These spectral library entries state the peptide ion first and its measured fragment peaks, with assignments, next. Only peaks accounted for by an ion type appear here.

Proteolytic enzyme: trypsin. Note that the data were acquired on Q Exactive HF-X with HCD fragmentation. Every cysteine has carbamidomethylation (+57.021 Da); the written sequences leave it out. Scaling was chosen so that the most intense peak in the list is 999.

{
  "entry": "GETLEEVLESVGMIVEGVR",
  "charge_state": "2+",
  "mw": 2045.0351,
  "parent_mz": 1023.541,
  "mz": [860.477,1288.711,1046.581,1175.625,959.547,559.328,331.213,288.123,758.367,672.414,460.257,1387.782,803.456,175.122,659.296,740.356,270.112,1516.826,871.452,530.253,383.197,641.285,512.242,187.074,473.231,401.209,344.186,1645.868,215.142,243.137,358.165,372.184,1000.497,853.442,471.253,259.096,730.373,187.147,1157.614,1069.522,326.176,982.486,502.257],
  "intensity": [999,682,677,655,332,308,305,253,237,228,220,217,196,178,172,164,161,158,131,127,125,118,115,100,99,87,85,85,84,84,78,77,75,72,67,66,62,55,54,48,44,40,38],
  "label": ["y8","y12","y10","y11","y9","y5","y3","b3","b7","y6","y4","y13","y7","y1","b6","b7-H2O","b3-H2O","y14","b8","b5","b4-H2O","b6-H2O","b5-H2O","b2","int. ETLE","b4","int. ETL","y15","int. TL","int. LE","int. EEV","int. LEE","b9","b8-H2O","int. LEEV","int. EE","a7","int. TL-CO","y11-H2O","b10-H2O","int. ETL-H2O","b9-H2O","a5"]
}
How sure: 0.99

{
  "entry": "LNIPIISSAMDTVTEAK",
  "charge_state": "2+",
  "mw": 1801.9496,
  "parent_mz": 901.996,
  "mz": [228.138,1462.766,1139.541,211.147,731.887,1252.626,183.152,324.233,1052.509,341.223,894.434,965.474,448.247,211.112,551.365,788.432,1365.714,648.367,763.394,200.142,438.278,218.153,411.267,534.333,664.448,421.249,437.319,313.228,325.191,569.335,523.372,147.115,547.319,1121.537,498.298,347.198,329.186,636.455,201.126],
  "intensity": [999,413,339,309,248,242,223,140,130,123,75,72,69,69,60,58,57,53,53,50,47,43,41,34,33,24,23,22,19,19,18,17,17,16,15,13,12,12,11],
  "label": ["b2","y14","y11","int. IP","y14++","y12","int. IP-CO","int. IPI","y10","b3","y8","y9","y4","b2-NH3","b5","y15++","y13","y6","y7","a2","b4","y2","int. PIIS","b5-NH3","b6","b4-NH3","int. IPII","a3","int. NIP","int. PIISSA","a5","y1","y5","y11-H2O","int. PIISS","y3","y3-H2O","a6","y2-NH3"]
}
How sure: 0.99

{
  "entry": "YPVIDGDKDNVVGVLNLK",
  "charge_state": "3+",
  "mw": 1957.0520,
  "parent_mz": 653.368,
  "mz": [643.423,742.493,136.078,799.952,261.127,233.132,849.486,360.197,743.404,599.011,129.104,487.331,374.246,147.115,898.010,685.893,260.201,385.213,357.218,310.217,473.283,1070.635,425.246,586.402,760.359,384.229,130.088,256.169],
  "intensity": [999,825,744,621,581,473,438,315,297,264,261,212,204,202,189,177,168,131,119,118,111,98,95,93,92,85,83,81],
  "label": ["y6","y7","imm Y","y15++","b2","a2","y16++","b3","y14++","y17+++","y1-H2O","y4","y3","y1","y17++","y13++","y2","int. VIDG","y3-NH3","int. PVI","b4","y10","int. PVID","y5","b7","int. GVLN","y1-NH3","int. VVG"]
}
How sure: 0.99

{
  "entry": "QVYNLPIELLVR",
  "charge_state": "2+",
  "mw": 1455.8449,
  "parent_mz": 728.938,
  "mz": [839.547,200.142,1229.740,719.935,228.137,210.127,136.078,601.308,175.122,952.637,488.222,391.202,500.363,600.321,373.192],
  "intensity": [999,422,390,300,255,205,183,166,118,115,89,85,73,72,65],
  "label": ["y7","a2","y10","prec-H2O++","b2","b2-H2O","imm Y","b5-NH3","y1","y8","b4-NH3","b3","y4","b5-H2O","b3-H2O"]
}
How sure: 0.99

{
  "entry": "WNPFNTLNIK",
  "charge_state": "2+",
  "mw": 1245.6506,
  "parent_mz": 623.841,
  "mz": [129.104,946.548,284.107,120.083,159.094,147.115,260.201,473.778,130.088,301.134,702.423,849.494,374.245],
  "intensity": [999,948,909,837,831,701,552,454,322,283,229,203,127],
  "label": ["y1-H2O","y8","b2-NH3","imm F","imm W","y1","y2","y8++","y1-NH3","b2","y6","y7","y3"]
}
How sure: 0.99

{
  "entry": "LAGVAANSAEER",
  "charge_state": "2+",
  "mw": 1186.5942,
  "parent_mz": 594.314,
  "mz": [847.402,242.153,776.364,129.104,1003.494,313.228,185.131,705.326,157.136,228.138,591.281,299.176,175.122,1074.536,830.371,304.166,157.100,341.224,504.249,946.479,433.210,688.301,829.395,759.340,143.084,412.263],
  "intensity": [999,475,445,398,373,350,328,278,275,177,126,116,102,90,89,85,78,75,69,58,34,31,26,26,24,23],
  "label": ["y8","b3","y7","int. GV-CO","y10","a4","b2","y6","a2","int. AGV","y5","int. AGVA","y1","y11","y8-NH3","y2","int. GV","b4","y4","y9","y3","y6-NH3","y8-H2O","y7-NH3","int. AA","b5"]
}
How sure: 0.99